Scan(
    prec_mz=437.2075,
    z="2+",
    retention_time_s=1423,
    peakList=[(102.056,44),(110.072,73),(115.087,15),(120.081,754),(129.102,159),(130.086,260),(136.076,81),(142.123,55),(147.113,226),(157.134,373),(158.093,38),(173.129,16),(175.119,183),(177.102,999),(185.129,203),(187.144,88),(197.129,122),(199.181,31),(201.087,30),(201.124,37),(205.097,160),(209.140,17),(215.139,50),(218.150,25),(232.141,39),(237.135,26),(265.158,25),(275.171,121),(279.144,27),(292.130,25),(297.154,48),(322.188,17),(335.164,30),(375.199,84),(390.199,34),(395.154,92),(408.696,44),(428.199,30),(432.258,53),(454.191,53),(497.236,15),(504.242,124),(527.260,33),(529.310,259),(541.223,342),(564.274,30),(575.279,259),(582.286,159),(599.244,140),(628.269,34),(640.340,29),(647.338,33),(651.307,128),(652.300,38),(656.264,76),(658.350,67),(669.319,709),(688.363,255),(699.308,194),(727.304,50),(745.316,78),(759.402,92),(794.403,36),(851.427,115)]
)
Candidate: GFSGLDGAK and a sodium ion in place of a proton (+21.982 Da), position not fixed by the fragments - probable, 90%
Protein's organism: Homo sapiens
Precursor neutral mass: 872.400 Da
Identified fragments:
147.113 y1
218.150 y2
275.171 y3
582.286 y6
669.319 y7
335.164 y7^2+
408.696 y8^2+
205.097 b2
292.130 b3
599.244 b6
656.264 b7
727.304 b8
129.102 y1-18
130.086 y1-17
201.124 y2-17
395.154 y4-17
564.274 y6-18
651.307 y7-18
177.102 a2
628.269 a7
699.308 a8
428.199 p-18^2+
120.081 imm. F

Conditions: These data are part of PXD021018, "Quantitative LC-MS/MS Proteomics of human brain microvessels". The material is from Homo sapiens. The sample: material: brain microvessels; extract: tryptic peptides (FASP). The peptides come from proteins digested with trypsin. The instrument was Q Exactive HF, and the fragmentation method was HCD.